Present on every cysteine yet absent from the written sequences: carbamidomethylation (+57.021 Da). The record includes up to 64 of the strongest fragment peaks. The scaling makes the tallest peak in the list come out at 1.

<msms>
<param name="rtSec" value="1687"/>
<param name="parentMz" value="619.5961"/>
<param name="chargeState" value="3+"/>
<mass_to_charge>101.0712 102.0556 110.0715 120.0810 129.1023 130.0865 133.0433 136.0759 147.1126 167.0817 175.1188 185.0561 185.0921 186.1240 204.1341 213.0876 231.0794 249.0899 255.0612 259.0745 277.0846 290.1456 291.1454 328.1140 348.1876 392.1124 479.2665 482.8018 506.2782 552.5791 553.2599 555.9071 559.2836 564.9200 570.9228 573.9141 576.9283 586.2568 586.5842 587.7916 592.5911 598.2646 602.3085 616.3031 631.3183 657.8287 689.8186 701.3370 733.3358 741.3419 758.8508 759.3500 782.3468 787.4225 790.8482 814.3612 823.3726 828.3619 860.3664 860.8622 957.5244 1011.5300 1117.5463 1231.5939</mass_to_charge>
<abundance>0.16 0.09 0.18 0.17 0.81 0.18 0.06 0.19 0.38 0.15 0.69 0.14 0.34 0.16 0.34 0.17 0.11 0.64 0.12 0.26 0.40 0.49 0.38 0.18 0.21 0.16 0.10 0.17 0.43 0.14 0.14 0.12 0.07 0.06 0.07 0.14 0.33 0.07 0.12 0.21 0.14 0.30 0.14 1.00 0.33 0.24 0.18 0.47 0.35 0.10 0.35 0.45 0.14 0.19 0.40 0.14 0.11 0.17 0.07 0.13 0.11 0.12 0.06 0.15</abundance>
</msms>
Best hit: M[+15.9949]EDSM[+15.9949]GGCGIRPWGSGK
Certainty: 0.99
Mods: oxidation on M1 and oxidation on M5
Chemical formula: C74H117N23O27S3
Cleavages seen: 12 of 16
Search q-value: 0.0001
Species: Mus musculus
Precursor neutral mass: 1855.766 Da
Fragment ions: 616.3031 y12 2+; 129.1023 y1-H2O; 249.0899 a2; 701.3370 y14-CH4SO 2+; 759.3500 y15-CH4SO 2+ M+1; 790.8482 y15 2+; 277.0846 b2; 147.1126 y1; 758.8508 y15-CH4SO 2+; 733.3358 y14 2+; 204.1341 y2; 631.3183 y6; 598.2646 precursor-CH4SO 3+; 259.0745 b2-H2O; 587.7916 y11 2+; 348.1876 y4; 787.4225 y7; 130.0865 y1-NH3; 328.1140 b3-CH4SO; 689.8186 y13 2+; 213.0876 b2-CH4SO; 186.1240 y2-H2O; 392.1124 b3; 1231.5939 y12; 957.5244 y9; 479.2665 y9 2+; 102.0556 imm E; 559.2836 y10 2+; 1117.5463 y10; 133.0433 imm C(cam)

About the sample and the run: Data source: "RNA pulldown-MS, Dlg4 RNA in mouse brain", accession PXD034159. Source organism: Mus musculus. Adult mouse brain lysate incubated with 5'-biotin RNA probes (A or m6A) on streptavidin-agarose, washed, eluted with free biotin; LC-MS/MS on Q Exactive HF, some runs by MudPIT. Recorded for this sample: material: brain lysate; extract: RNA pulldown eluate (biotin elution). Protein cleavage by trypsin. The mass spectrometer used for acquisition was Q Exactive HF.